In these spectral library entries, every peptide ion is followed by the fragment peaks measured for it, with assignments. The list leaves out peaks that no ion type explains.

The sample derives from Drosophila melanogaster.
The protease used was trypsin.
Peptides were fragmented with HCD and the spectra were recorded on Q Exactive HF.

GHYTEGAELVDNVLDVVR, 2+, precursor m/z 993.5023
[167.093, 17] "a2"
[175.119, 12] "y1"
[195.088, 100] "b2"
[274.188, 7] "y2"
[340.140, 11] "b3-H2O"
[358.151, 67] "b3"
[373.256, 25] "y3"
[441.190, 11] "b4-H2O"
[459.199, 19] "b4"
[488.283, 13] "y4"
[570.232, 15] "b5-H2O"
[588.242, 21] "b5"
[601.370, 11] "y5"
[645.263, 11] "b6"
[688.305, 6] "a7"
[716.301, 20] "b7"
[814.481, 43] "y7"
[845.345, 25] "b8"
[929.508, 39] "y8"
[958.428, 16] "b9"
[984.496, 16] "p-H2O++"
[1028.574, 44] "y9"
[1057.504, 11] "b10"
[1141.659, 41] "y10"
[1172.522, 6] "b11"
[1252.694, 5] "y11-H2O"
[1270.703, 42] "y11"
[1341.745, 22] "y12"
[1385.629, 5] "b13"
[1398.762, 86] "y13"
[1509.790, 5] "y14-H2O"
[1527.808, 48] "y14"
[1628.851, 84] "y15"
[1791.921, 61] "y16"
Confidence in the match: confident, 99%

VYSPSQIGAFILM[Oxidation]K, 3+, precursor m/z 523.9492
[120.081, 100] "F immonium"
[129.103, 27] "y1-H2O"
[136.076, 54] "Y immonium"
[147.113, 16] "y1"
[235.145, 50] "a2"
[263.140, 21] "b2"
[294.149, 38] "y2"
[313.152, 28] "internal-PSQ"
[343.236, 18] "y3-CH4SO"
[389.219, 18] "y3-H2O"
[407.235, 50] "y3"
[520.316, 33] "y4"
[603.386, 23] "y5-CH4SO"
[644.307, 19] "b6-H2O"
[667.385, 33] "y5"
[674.427, 19] "y6-CH4SO"
[731.447, 56] "y7-CH4SO"
[738.420, 20] "y6"
[795.446, 76] "y7"
[908.531, 19] "y8"
Confidence in the match: confident, 99%

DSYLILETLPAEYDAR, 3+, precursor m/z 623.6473
[136.076, 28] "Y immonium"
[141.103, 6] "internal-PA-CO"
[169.097, 5] "internal-PA"
[175.072, 6] "a2"
[175.119, 4] "y1"
[199.181, 7] "internal-LI-CO"
[203.066, 5] "b2"
[227.175, 7] "internal-LI"
[243.134, 5] "internal-LE"
[246.156, 30] "y2"
[277.155, 3] "internal-YL"
[298.140, 4] "internal-PAE"
[326.174, 8] "internal-LET-H2O"
[344.182, 5] "internal-LET"
[348.119, 15] "b3-H2O"
[364.187, 5] "internal-SYL"
[366.131, 12] "b3"
[411.195, 15] "y7++"
[461.204, 4] "b4-H2O"
[479.215, 18] "b4"
[524.245, 8] "y4"
[574.286, 3] "b5-H2O"
[592.301, 10] "b5"
[653.290, 17] "y5"
[705.379, 4] "b6"
[724.327, 25] "y6"
[821.380, 100] "y7"
[934.462, 4] "y8"
[1035.510, 6] "y9"
[1164.557, 7] "y10"
Confidence in the match: confident, 99%

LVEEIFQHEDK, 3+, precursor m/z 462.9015
[120.081, 28] "F immonium"
[129.103, 15] "y1-H2O"
[130.087, 23] "y1-NH3"
[147.113, 13] "y1"
[185.165, 100] "a2"
[201.124, 13] "internal-VE-CO"
[213.161, 24] "b2"
[229.119, 16] "internal-VE"
[231.098, 18] "internal-EE-CO"
[241.083, 11] "internal-EE-H2O"
[259.093, 37] "internal-EE"
[262.141, 14] "y2"
[358.163, 12] "internal-VEE"
[373.174, 9] "y3-H2O"
[458.730, 11] "y7++"
[514.248, 10] "y8-H2O++"
[528.243, 40] "y4"
[578.768, 28] "y9-H2O++"
[587.777, 13] "y9++"
[639.279, 24] "y5-NH3"
[656.300, 20] "y5"
[803.369, 83] "y6"
[916.457, 30] "y7"
[1045.497, 12] "y8"
Confidence in the match: confident, 99%

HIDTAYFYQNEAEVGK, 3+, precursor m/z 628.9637
[136.076, 100] "Y immonium"
[147.113, 7] "y1"
[204.135, 25] "y2"
[251.151, 14] "b2"
[292.132, 11] "internal-YQ"
[303.202, 22] "y3"
[432.248, 12] "y4"
[444.174, 10] "internal-NEAE"
[467.219, 7] "b4"
[503.281, 16] "y5"
[520.254, 17] "b5-H2O"
[538.263, 38] "b5"
[632.325, 19] "y6"
[673.334, 18] "a6"
[683.310, 8] "b6-H2O"
[701.327, 84] "b6"
[746.373, 44] "y7"
[820.400, 15] "a7"
[830.375, 9] "b7-H2O"
[848.395, 66] "b7"
[857.402, 29] "y8-NH3"
[874.425, 27] "y8"
[1011.463, 13] "b8"
[1037.504, 22] "y9"
[1139.508, 8] "b9"
Confidence in the match: confident, 99%